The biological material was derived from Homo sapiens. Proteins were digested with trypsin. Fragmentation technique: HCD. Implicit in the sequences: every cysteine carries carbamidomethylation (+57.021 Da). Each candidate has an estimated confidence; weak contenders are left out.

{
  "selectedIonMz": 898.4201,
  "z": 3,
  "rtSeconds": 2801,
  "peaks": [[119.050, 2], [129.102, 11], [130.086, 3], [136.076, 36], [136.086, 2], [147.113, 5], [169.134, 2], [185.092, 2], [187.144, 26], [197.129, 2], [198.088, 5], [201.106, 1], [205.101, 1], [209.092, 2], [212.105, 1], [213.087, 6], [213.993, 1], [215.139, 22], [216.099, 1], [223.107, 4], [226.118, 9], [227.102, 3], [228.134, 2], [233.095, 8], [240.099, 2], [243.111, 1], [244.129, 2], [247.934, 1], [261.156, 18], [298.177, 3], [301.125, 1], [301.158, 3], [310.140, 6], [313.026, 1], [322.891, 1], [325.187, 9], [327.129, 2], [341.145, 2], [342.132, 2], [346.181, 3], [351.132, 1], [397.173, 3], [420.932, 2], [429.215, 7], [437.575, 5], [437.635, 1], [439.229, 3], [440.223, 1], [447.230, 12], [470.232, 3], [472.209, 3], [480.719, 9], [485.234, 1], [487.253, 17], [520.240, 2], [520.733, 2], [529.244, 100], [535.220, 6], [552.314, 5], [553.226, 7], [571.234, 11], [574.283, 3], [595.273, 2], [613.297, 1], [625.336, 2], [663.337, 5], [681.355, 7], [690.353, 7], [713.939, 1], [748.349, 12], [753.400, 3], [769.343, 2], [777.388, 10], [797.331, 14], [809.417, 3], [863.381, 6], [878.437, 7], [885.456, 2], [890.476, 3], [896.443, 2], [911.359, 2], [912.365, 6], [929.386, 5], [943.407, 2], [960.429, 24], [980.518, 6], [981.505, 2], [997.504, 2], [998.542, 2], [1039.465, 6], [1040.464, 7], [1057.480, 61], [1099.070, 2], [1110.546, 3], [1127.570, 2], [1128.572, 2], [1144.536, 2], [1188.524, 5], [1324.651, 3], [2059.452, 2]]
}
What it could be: {"TLMTPVQNLEQSYMPPDSSSPENK": "99%"}
Elemental formula: C114H181N29O42S2
Monoisotopic mass: 2692.2360 Da
Precursor mass error: +0.9 ppm
Protein: Interleukin-1 receptor-associated kinase 4 (IRAK4, Q9NWZ3)
Residues: 133-156
Organism: Homo sapiens
Measured neutral mass: 2692.238 Da
Stretches of unproven order: T1-L2, P5-N8, Q11-Y13, P21-E22
Labelled peaks: y10++ = 529.244; y10 = 1057.480; imm. Y = 136.076; a2 = 187.144; y9 = 960.429; b2 = 215.139; y2 = 261.156; y4 = 487.253; b4 = 447.230; y7 = 748.349; int(PPDSSS) = 571.234; y1-H2O = 129.102; y9++ = 480.719; int(PVQ) = 325.187; int(MT) = 233.095; y10-NH3 = 1040.464; b4-H2O = 429.215; int(PVQNLE) = 681.355; y10-H2O = 1039.465; b9-H2O = 980.518; y8 = 863.381; int(PD) = 213.087; int(PPD) = 310.140; int(PVQNL) = 552.314; int(QS-H2O) = 198.088; y11 = 1188.524; y1 = 147.113; y5 = 574.283; int(PPDS) = 397.173; int(TPV) = 298.177; b12-H2O = 1324.651; b7-H2O = 753.400; y1-NH3 = 130.086; int(PE) = 227.102; b3 = 346.181; y4-NH3 = 470.232; b10-NH3 = 1110.546; int(PVQN) = 439.229; y9-NH3++ = 472.209; b9-NH3 = 981.505; b9 = 998.542; y4++ = 244.129; b10 M+1 = 1128.572; y10-H2O++ = 520.240; b6-H2O = 625.336; int(PEN) = 341.145; int(PE-H2O) = 209.092; b10 = 1127.570; int(VQ) = 228.134; b8 = 885.456; b2-H2O = 197.129; y9-NH3 = 943.407; int(SP) = 185.092; y10-NH3++ = 520.733; int(QNLE) = 485.234; int(QN) = 243.111; int(MT-CO) = 205.101; int(QS) = 216.099